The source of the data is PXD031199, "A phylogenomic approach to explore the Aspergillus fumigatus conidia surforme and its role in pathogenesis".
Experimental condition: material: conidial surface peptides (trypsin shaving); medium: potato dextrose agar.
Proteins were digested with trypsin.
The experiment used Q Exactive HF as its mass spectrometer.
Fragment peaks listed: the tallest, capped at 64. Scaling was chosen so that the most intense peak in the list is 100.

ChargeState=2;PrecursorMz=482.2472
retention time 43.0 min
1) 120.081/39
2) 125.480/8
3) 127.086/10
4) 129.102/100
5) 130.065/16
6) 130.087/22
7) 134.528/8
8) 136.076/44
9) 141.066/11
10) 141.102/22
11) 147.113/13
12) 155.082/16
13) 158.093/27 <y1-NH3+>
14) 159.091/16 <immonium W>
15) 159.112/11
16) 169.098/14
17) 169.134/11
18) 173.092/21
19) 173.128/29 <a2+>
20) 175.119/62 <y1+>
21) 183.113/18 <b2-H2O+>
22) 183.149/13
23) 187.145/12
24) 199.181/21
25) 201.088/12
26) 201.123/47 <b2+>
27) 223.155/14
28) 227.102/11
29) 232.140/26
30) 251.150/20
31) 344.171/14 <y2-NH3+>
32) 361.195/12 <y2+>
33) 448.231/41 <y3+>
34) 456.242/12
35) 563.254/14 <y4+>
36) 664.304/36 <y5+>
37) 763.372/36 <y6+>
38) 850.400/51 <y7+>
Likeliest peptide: ISVTDSWR
Confidence: 99%
Runners-up: -
Modifications: none | Formula: C42H66N12O14 | Mass error: -2.4 ppm | Matched intensity: 44% | Bond coverage: 7 of 7 | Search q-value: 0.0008